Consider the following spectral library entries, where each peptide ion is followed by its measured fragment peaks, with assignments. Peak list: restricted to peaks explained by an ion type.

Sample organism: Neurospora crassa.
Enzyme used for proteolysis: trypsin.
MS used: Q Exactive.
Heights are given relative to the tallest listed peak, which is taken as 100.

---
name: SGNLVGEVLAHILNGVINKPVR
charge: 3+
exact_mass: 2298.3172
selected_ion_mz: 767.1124
mz: [102.055, 110.072, 145.061, 175.119, 185.165, 187.071, 200.139, 201.124, 209.104, 213.159, 223.155, 228.134, 229.118, 231.110, 251.150, 259.104, 286.139, 322.187, 344.193, 371.238, 372.188, 454.228, 613.381, 680.417, 715.936, 726.463, 772.477, 822.006, 882.553, 915.041, 964.578, 996.595, 1092.648, 1109.678, 1222.764, 1359.825, 1430.858]
intensity: [12.7, 24.5, 14.8, 12.7, 8.9, 8.0, 11.6, 13.9, 11.1, 7.3, 9.5, 9.3, 8.1, 8.2, 9.7, 100.0, 23.9, 14.4, 30.1, 21.6, 40.7, 10.1, 13.2, 21.4, 9.2, 16.0, 9.2, 8.2, 20.7, 47.0, 25.1, 31.8, 7.2, 68.4, 34.0, 24.5, 11.5]
assignment: ["imm E", "imm H", "b2", "y1", "int. LV-CO", "int. GE", "int. NL-CO", "int. EV-CO", "int. AH", "int. LV", "int. HI-CO", "int. NL", "int. EV", "a3", "int. HI", "b3", "int. VGE", "int. LAH", "a4", "y3", "b4", "b5-NH3", "y5", "y12++", "y13++", "y6", "y14++", "y15++", "y8", "y17++", "y18++", "y9", "y10-NH3", "y10", "y11", "y12", "y13"]
Estimated probability: 0.99

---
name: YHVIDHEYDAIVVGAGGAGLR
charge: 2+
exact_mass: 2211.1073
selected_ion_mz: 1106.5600
mz: [110.071, 136.076, 175.119, 209.140, 237.136, 253.093, 267.110, 273.134, 301.129, 366.178, 400.197, 465.246, 485.287, 495.219, 513.281, 530.307, 601.343, 628.308, 641.339, 658.364, 737.372, 757.435, 765.368, 856.500, 866.418, 894.410, 956.495, 957.001, 969.584, 1025.037, 1040.619, 1097.553, 1155.651, 1172.500, 1243.532, 1318.708, 1356.623, 1447.743, 1584.811, 1699.832, 1812.901]
intensity: [14.7, 4.5, 11.2, 2.3, 6.3, 1.8, 3.8, 10.6, 100.0, 4.0, 75.3, 8.6, 2.2, 1.7, 8.3, 5.2, 5.5, 16.3, 2.2, 23.6, 4.9, 15.2, 7.8, 20.2, 4.3, 8.7, 3.6, 5.6, 10.5, 4.5, 33.0, 5.4, 18.7, 6.7, 6.1, 26.8, 4.8, 18.6, 24.6, 12.0, 9.4]
assignment: ["imm H", "imm Y", "y1", "int. HV-CO", "int. HV", "int. DH", "int. HE", "a2", "b2", "int. IDH", "b3", "int. HVID", "a4", "int. IDHE", "b4", "y6", "y7", "b5", "y8-NH3", "y8", "a6", "y9", "b6", "y10", "a7", "b7", "y19++", "y19++ isotope", "y11", "y20++", "y12", "precursor-H2O++", "y13", "b9", "b10", "y14", "b11", "y15", "y16", "y17", "y18"]
Estimated probability: 0.99